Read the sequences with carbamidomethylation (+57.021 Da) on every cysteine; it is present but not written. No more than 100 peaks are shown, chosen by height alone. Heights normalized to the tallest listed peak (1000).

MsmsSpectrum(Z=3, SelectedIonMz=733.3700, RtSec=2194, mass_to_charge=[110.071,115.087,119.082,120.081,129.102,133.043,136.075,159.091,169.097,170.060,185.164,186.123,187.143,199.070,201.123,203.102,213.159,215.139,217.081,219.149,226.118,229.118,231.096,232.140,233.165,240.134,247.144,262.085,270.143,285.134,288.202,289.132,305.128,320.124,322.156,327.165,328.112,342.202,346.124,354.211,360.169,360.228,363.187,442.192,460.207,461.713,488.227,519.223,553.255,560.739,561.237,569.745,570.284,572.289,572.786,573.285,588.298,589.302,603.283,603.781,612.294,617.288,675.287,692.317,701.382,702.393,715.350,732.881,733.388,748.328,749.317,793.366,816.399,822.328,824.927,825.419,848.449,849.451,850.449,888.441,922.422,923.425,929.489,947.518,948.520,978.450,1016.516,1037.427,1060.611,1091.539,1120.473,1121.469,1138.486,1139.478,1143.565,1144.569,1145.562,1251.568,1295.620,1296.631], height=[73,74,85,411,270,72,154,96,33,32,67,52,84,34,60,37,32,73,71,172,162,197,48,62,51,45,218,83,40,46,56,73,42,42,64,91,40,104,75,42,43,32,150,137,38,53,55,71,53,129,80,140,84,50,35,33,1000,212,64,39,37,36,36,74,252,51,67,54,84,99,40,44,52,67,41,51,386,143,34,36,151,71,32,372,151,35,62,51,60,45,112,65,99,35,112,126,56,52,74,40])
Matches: {"CKAQGFTEDTIVFLPQTDK": "probable, 90%"}
Chemical formula: C97H152N24O32S; Error: +7.1 ppm; Share of listed intensity explained: 64%; Protein: Prostaglandin-H2 D-isomerase (PTGDS, P41222); Species: Homo sapiens; Measured neutral mass: 2197.088 Da
Fragment annotation: 120.081 imm F, 129.102 y1-H2O, 133.043 a1, 185.164 internal-IV-CO, 187.143 internal-TI-CO, 199.070 internal-DT-H2O, 203.102 internal-TE-CO, 213.159 internal-IV, 215.139 internal-TI, 217.081 internal-DT, 219.149 internal-VF-CO, 226.118 internal-PQ, 231.096 internal-TE, 247.144 internal-VF, 289.132 b2, 327.165 internal-PQT, 328.112 internal-TED-H2O, 346.124 internal-TED, 360.169 b3, 360.228 internal-IVF, 363.187 y3, 442.192 internal-PQTD, 488.227 b4, 519.223 b9 2+, 560.739 b10-H2O 2+, 561.237 b10-H2O 2+ M+1, 569.745 b10 2+, 570.284 y5-H2O, 588.298 y5, 589.302 y5 M+1, 617.288 b11-H2O 2+, 675.287 b6-NH3, 692.317 b6, 701.382 y6, 793.366 b7, 848.449 y7, 849.451 y7 M+1, 850.449 y7 M+2, 947.518 y8, 948.520 y8 M+1, 1037.427 b9, 1060.611 y9, 1120.473 b10-H2O, 1121.469 b10-H2O M+1, 1138.486 b10, 1251.568 b11

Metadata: The origin of the sample is Homo sapiens. Note that fragmentation was by HCD.